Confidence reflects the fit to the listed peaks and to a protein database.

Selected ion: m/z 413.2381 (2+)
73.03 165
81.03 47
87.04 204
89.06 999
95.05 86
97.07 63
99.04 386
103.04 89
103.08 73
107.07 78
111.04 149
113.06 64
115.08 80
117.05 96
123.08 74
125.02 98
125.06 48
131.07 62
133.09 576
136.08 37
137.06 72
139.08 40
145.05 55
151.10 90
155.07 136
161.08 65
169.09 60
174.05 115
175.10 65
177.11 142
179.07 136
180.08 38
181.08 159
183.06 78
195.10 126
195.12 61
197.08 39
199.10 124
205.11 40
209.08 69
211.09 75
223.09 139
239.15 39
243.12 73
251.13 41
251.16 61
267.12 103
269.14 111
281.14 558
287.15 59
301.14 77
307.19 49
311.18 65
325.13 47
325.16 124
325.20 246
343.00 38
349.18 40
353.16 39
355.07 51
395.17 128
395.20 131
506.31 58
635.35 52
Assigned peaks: -
Candidates: unknown

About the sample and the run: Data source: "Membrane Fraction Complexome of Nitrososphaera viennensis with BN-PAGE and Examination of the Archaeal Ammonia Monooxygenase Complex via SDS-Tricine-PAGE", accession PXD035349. Sampled organism(s): Nitrososphaera viennensis EN76. The sample: strain: EN76; material: membrane fraction; medium: freshwater medium with ammonium chloride and pyruvate; setting: continuous bioreactor culture; extract: n-dodecyl-beta-D-maltoside solubilised membrane proteins, gel bands. Digestion: trypsin. Mass spectrometer: Q Exactive HF. Where isotope peaks gave a fragment's charge, it was converted to its singly charged m/z.